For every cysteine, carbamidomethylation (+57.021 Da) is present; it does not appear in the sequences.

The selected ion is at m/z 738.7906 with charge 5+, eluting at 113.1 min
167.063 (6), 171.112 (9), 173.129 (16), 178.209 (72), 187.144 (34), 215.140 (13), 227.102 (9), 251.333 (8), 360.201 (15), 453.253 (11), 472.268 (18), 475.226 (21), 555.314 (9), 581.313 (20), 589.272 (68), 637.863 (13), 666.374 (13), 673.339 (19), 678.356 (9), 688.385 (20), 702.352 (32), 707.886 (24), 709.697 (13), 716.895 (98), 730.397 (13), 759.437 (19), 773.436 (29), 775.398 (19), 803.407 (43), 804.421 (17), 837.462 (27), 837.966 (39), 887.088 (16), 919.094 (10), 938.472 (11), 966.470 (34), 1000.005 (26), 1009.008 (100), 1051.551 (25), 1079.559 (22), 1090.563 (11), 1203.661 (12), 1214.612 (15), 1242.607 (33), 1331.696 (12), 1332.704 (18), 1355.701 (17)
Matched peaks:
171.112	internal GL
187.144	a2
215.140	b2
360.201	y3
475.226	y4
555.314	b5
581.313	b10(2+)
589.272	y5
637.863	b11(2+)
678.356	y11(2+)
688.385	b12(2+)
702.352	y6
707.886	b13-H2O(2+)
716.895	b13(2+)
773.436	b14(2+)
803.407	y7
837.462	b15(2+)
837.966	b15(2+) iso1
966.470	y8
1000.005	y17-H2O(2+)
1009.008	y17(2+)
1079.559	y9
1242.607	y10
1355.701	y11
Putative peptide: TIKPDVRSYTITGLQPGTDYKIYLYTLNDNAR
Match probability: 0.99
Lower-ranked matches: none in contention
Molecular formula: C166H261N43O52
Calculated monoisotopic mass: 3688.9101 Da
Intensity explained: 66%
Bonds covered: 17 of 31
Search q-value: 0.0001
Species: Macaca mulatta
Neutral mass: 3688.917 Da

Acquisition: Origin (species): Macaca mulatta. The sample: material: depleted plasma; health: cortical injury of primary motor cortex; time: 14 days after injury (before second infusion). Proteolysis was carried out with trypsin. Instrument used: Orbitrap Fusion Lumos. Fragmentation used: HCD.